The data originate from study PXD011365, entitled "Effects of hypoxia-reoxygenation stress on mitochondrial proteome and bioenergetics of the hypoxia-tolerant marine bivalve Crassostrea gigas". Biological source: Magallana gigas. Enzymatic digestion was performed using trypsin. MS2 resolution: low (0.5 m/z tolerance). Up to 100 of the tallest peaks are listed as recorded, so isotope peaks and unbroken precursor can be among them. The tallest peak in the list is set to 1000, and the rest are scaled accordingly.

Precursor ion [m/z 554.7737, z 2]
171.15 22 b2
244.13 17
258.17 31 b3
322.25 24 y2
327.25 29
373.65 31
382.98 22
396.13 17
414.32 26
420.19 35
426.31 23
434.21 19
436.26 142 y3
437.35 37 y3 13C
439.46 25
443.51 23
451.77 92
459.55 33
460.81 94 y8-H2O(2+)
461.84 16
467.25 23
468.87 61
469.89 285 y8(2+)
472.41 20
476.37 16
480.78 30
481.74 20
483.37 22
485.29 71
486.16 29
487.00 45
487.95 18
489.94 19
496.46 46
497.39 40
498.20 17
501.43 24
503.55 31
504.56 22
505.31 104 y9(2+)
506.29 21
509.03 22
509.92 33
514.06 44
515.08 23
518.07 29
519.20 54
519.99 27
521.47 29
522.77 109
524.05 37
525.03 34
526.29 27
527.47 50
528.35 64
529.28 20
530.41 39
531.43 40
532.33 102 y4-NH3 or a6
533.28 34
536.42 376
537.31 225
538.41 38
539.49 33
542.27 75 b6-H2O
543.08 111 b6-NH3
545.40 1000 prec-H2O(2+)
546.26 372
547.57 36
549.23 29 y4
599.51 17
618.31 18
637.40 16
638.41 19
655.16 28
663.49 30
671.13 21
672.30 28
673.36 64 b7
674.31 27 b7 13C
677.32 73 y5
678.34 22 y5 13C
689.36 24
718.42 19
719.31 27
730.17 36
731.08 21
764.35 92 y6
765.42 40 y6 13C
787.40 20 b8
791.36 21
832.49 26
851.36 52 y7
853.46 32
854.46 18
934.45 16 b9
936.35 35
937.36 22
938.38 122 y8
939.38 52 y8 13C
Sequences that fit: {"VASSSQLNM[+15.9949]R": 0.99}
Modifications: oxidation on M9
Chemical formula: C43H77N15O17S
Bonds covered: 9 of 9
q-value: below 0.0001
Residues whose order the peaks leave open: none